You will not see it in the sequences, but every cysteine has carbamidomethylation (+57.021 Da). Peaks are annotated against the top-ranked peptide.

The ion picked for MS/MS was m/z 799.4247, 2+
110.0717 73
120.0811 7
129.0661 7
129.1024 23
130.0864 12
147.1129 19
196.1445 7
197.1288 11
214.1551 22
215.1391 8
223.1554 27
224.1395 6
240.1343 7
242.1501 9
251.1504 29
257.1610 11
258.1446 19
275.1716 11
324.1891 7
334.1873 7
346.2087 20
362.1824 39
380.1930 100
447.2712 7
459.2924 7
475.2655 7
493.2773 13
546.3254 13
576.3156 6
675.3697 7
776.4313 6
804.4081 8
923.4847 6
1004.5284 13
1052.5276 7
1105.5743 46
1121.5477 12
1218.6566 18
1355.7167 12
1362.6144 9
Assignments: 110.0717 = imm H | 129.1024 = y1-H2O | 130.0864 = y1-NH3 | 147.1129 = y1 | 215.1391 = a2 | 223.1554 = internal LH-CO | 251.1504 = internal LH | 257.1610 = y2-H2O | 258.1446 = y2-NH3 | 275.1716 = y2 | 346.2087 = y3 | 362.1824 = b3-H2O | 380.1930 = b3 | 459.2924 = y4 | 475.2655 = b4-H2O | 493.2773 = b4 | 546.3254 = y5 | 576.3156 = b5-H2O | 675.3697 = y6 | 776.4313 = b7-H2O | 804.4081 = y7 | 923.4847 = b8 | 1004.5284 = y9 | 1052.5276 = b9 | 1105.5743 = y10 | 1121.5477 = b10-H2O | 1218.6566 = y11 | 1355.7167 = y12
Likeliest peptide: ELHITSLEESLAQK
Confidence: very strong, 99%
Also possible: nothing close
Calculated monoisotopic mass: 1596.8359 Da
Share of listed intensity explained: 84%
Bonds covered: 11 of 13
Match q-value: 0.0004
Neutral mass: 1596.835 Da
Residues the ladder does not order: E1-L2, S6-L7

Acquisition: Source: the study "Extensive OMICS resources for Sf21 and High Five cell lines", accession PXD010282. Species listed for the study: Spodoptera frugiperda and Trichoplusia ni. Conditions of this sample: strain: Sf21; material: cells; extract: tryptic peptides, high pH reversed-phase prefractionated; method: MaxQuant Andromeda peak list, HCD FTMS. Proteolysis: trypsin. Note that fragments of known charge are reported as if singly charged.